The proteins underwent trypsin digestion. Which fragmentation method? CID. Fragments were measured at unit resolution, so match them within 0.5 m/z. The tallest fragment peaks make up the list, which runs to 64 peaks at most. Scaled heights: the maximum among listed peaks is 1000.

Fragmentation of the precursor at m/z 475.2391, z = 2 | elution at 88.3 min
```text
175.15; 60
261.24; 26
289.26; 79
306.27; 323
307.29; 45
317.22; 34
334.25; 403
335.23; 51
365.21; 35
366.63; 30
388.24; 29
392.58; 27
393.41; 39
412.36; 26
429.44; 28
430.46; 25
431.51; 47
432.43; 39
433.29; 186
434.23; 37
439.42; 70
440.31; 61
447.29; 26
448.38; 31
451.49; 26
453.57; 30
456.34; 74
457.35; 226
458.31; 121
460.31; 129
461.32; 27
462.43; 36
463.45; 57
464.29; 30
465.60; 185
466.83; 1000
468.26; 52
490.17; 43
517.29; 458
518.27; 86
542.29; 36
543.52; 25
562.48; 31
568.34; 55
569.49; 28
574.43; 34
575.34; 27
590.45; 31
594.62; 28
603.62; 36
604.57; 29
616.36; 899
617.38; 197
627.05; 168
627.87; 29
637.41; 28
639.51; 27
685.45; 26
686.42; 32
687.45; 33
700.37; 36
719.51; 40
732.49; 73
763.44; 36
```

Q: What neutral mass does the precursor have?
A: From (m/z − 1.00728) × 2 we get 948.464 Da.

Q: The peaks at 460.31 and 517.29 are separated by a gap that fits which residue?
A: Between the peaks lies a gap of 56.98, matching glycine (G), for which the residue mass is 57.02.

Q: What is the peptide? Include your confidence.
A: WFVGPMGR [fairly confident, 95%]

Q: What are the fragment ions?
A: {"175.15": "y(1)", "306.27": "a(2)", "334.25": "b(2)", "433.29": "b(3)", "434.23": "b(3) isotope", "460.31": "y(4)", "461.32": "y(4) isotope", "517.29": "y(5)", "518.27": "y(5) isotope", "616.36": "y(6)", "617.38": "y(6) isotope", "700.37": "b(6)-H2O", "763.44": "y(7)"}

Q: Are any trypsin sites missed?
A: No site was missed.

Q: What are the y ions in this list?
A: y1, y4, y5, y6 and y7.

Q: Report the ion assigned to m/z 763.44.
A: The m/z 763.44 peak is y(7), meaning the last 7 residues (FVGPMGR), charge 1+.

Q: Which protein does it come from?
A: Guanine nucleotide exchange factor VAV2 (CGI_10009400, K1S4B3), residues 743 to 750; the same sequence is also encoded elsewhere (other genes: 1).